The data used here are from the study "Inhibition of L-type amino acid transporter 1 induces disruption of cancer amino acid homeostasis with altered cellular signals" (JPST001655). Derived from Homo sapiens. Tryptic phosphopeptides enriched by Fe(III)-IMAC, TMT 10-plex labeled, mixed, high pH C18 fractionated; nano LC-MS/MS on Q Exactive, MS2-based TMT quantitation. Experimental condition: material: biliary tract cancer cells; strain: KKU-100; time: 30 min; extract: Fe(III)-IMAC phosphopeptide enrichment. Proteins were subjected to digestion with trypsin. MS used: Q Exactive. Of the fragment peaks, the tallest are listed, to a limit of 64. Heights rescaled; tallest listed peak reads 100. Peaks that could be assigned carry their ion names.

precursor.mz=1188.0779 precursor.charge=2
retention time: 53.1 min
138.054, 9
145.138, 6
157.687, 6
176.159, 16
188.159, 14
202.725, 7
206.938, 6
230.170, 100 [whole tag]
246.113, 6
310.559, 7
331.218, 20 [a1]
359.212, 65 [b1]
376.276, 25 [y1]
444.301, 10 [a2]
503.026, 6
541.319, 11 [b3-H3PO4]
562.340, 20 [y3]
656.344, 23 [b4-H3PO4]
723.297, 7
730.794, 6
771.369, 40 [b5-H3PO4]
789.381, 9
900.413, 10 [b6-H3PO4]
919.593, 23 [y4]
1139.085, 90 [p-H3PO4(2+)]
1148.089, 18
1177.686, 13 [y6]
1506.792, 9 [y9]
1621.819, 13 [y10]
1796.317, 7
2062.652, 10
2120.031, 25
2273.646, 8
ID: (tmt)-EIS(ph)DDEAEEEK(tmt)GEK(tmt)
How sure: firm
Modifications: a TMT 6/10/11-plex tag on the N-terminus, phosphorylation on S3, a TMT 6/10/11-plex tag on K11 and a TMT 6/10/11-plex tag on K14
Formula: C88[13C]12H163N19[15N]3O41P
Precursor mass error: +0.6 ppm
Share of listed intensity explained: 73%
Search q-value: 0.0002
Residues the ladder does not order: I2-D4, E6-E8, G12-E13